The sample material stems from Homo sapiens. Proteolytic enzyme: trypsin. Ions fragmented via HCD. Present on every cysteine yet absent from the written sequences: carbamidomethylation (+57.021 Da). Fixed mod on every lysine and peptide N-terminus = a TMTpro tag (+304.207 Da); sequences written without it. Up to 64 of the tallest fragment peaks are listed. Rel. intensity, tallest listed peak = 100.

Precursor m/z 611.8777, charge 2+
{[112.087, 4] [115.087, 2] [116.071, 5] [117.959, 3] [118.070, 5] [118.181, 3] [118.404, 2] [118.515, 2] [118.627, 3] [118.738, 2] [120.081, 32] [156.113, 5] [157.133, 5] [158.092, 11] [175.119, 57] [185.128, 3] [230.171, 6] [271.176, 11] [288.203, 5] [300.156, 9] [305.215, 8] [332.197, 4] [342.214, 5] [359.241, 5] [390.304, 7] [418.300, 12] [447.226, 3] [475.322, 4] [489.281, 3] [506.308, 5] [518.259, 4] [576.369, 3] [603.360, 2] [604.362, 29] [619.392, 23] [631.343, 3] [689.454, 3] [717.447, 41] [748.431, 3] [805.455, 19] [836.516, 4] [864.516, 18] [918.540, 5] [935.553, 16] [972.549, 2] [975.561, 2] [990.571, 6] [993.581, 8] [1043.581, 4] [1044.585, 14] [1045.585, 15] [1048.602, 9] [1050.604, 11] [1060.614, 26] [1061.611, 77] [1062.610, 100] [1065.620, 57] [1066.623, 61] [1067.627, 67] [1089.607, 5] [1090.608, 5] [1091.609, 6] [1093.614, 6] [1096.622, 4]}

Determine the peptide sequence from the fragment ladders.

The precursor appears at m/z 611.8777 with charge 2+; its neutral mass is 1221.741 Da.

Start at 19.018 (water plus a proton) and follow the y series from the C-terminus:
y1 175.119: +156.101 = R
y2 288.203: +113.084 = L/I
y3 359.241: +71.038 = A
y4 506.308: +147.067 = F
y5 619.392: +113.084 = L/I
y6 748.431: +129.039 = E
y7 805.455: +57.024 = G
Remaining mass between the last y ion and MH+: 417.29 = L/I with the terminal +304.21

b series (read from the N-terminus; start 1.007, a proton):
b1 418.300: +417.293 = L/I with the terminal +304.21
b2 475.322: +57.022 = G
b3 604.362: +129.040 = E
b4 717.447: +113.085 = L/I
b5 864.516: +147.069 = F
b6 935.553: +71.037 = A
How far from the last b ion to MH+ minus water? 269.18 = tentatively L/I + R, order unknown

Result: IGELFALR, 1221.741 Da (calculated). These steps cannot tell L from I.

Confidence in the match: very high
Annotated peaks: 112.09 (immonium R-NH3), 120.08 (immonium F), 158.09 (y1-NH3), 175.12 (y1), 271.18 (y2-NH3), 288.20 (y2), 300.16 (int GEL), 305.22 (tag ion), 332.20 (int LFA), 342.21 (y3-NH3), 359.24 (y3), 390.30 (a1), 418.30 (b1), 447.23 (int GELF), 475.32 (b2), 489.28 (y4-NH3), 506.31 (y4), 576.37 (a3), 603.36 (parent-NH3 2+), 604.36 (b3), 619.39 (y5), 689.45 (a4), 717.45 (b4), 748.43 (y6), 805.46 (y7), 836.52 (a5), 864.52 (b5), 935.55 (b6)